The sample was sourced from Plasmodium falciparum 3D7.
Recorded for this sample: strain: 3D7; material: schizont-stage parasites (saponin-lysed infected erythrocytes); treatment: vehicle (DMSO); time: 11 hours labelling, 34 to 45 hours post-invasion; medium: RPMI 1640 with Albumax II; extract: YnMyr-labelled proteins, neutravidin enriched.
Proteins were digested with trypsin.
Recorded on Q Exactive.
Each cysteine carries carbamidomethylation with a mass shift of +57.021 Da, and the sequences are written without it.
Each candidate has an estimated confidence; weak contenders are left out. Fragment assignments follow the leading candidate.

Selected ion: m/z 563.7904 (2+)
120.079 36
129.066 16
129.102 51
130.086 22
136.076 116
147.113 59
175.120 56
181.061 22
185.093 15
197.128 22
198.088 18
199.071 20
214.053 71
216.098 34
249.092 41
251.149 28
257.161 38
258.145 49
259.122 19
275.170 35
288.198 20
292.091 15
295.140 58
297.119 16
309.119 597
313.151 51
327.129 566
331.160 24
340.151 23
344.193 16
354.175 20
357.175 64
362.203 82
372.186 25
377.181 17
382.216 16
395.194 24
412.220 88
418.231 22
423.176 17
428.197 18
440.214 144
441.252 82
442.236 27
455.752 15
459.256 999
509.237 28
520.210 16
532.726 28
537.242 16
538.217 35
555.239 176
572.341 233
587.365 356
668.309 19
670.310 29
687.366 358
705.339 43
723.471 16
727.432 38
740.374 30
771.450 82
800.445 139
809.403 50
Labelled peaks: 147.113 [y1+], 275.170 [y2+], 362.203 [y3+], 459.256 [y4+], 572.341 [y5+], 687.366 [y6+], 800.445 [y7+], 199.071 [b2+], 327.129 [b3+], 440.214 [b4+], 555.239 [b5+], 129.102 [y1-H2O+], 130.086 [y1-NH3+], 257.161 [y2-H2O+], 258.145 [y2-NH3+], 344.193 [y3-H2O+], 455.752 [y8-H2O++], 181.061 [b2-H2O+], 309.119 [b3-H2O+], 538.217 [b5-NH3+], 412.220 [a4+], 185.093 [int. PS], 198.088 [int. SQ-H2O], 216.098 [int. SQ], 295.140 [int. PSQ-H2O], 313.151 [int. PSQ], 357.175 [int. QLD]
Suggested sequence: [-17.0265]-QSQLDIPSQK, probability 0.99
Chemical formula: C48H79N13O18 | Calculated mass: 1125.5666 Da | Precursor mass error: -0.3 ppm | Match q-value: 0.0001 | Species: Plasmodium falciparum | Residues whose order the peaks leave open: Q1-S2